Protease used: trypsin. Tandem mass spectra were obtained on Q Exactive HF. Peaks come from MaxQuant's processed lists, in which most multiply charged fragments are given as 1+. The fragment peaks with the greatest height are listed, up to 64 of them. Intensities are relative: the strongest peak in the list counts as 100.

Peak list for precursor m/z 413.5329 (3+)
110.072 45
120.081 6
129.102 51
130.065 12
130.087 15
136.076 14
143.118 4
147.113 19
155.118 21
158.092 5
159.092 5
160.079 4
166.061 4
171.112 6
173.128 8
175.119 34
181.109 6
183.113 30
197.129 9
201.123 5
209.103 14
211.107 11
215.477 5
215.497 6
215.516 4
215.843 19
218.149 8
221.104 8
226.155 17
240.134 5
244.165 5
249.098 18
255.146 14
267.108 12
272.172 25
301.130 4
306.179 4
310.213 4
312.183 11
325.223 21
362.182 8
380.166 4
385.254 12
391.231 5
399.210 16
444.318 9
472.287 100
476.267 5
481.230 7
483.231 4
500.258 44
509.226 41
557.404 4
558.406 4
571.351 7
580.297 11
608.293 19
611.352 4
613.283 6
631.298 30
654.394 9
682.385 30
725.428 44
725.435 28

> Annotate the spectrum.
{"y1 +R": 175.12, "y3 +SH": 399.21, "y4 +T": 500.26, "y5 +M": 631.30, "b2 +HA": 209.10, "b5 +GWG": 509.23, "b6 +V": 608.29, "y1-17": 158.09, "y4-17": 483.23, "y5-18": 613.28, "a2": 181.11, "a5": 481.23, "a6": 580.30, "GWG internal": 301.13, "imm(H)": 110.07, "imm(W)": 159.09}

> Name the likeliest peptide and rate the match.
HAGWGVMTSHR (secure, 99%)

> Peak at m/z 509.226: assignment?
m/z 509.226 is labelled b5, which refers to the first 5 residues (HAGWG), charge 1+.

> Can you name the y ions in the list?
y1, y3, y4 and y5.